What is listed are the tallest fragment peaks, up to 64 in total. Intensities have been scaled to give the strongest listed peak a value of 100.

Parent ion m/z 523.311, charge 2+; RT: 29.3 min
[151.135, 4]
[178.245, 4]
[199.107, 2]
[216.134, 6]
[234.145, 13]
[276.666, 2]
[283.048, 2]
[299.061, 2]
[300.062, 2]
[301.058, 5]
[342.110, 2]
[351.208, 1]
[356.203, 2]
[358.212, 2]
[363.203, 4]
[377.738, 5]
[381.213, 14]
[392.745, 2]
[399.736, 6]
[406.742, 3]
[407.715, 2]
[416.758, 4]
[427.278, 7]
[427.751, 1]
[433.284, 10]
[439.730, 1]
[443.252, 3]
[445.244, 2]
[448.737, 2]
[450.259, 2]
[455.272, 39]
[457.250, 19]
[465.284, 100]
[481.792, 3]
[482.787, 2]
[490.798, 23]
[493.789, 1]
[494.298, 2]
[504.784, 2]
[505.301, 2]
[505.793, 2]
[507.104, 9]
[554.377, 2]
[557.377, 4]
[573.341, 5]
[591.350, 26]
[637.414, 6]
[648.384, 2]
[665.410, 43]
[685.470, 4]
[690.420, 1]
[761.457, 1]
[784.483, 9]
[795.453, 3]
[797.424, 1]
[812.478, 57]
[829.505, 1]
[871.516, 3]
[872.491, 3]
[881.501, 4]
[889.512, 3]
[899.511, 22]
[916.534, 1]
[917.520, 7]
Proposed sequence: RQAVPLFSK
Probability: 99%
Chemical formula: C48H80N14O12 | Calculated monoisotopic mass: 1044.6080 Da | Matched intensity: 54% | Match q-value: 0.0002 | Protein: Apoptosis inhibitor 5 (API5, Q9BZZ5) | Residues: 243-251
Peak labels:
216.134  y2-H2O
234.145  y2
276.666  b5^2+
356.203  b3
358.212  internal PLF
363.203  y3-H2O
381.213  y3
406.742  b7^2+
427.278  a4
445.244  internal PLFS
450.259  b8^2+
455.272  b4
494.298  y4
573.341  y5-H2O
591.350  y5
637.414  a6
648.384  b6-NH3
665.410  b6
690.420  y6
761.457  y7
784.483  a7
795.453  b7-NH3
812.478  b7
871.516  a8
872.491  y8-NH3
881.501  b8-H2O
889.512  y8
899.511  b8

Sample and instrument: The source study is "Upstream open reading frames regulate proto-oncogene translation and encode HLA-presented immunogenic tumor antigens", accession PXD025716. This sample is of Homo sapiens origin. Sample conditions: material: CD34-enriched hematopoietic progenitor cells from mobilized blood; clinical group: benign (no hematological malignancy); extract: HLA class I peptides (W6/32 immunoaffinity); method: nano-LC-MS/MS, Orbitrap Fusion Lumos, CID, positive. Data were acquired on peptides that had not been treated with a protease. Fragmented using CID.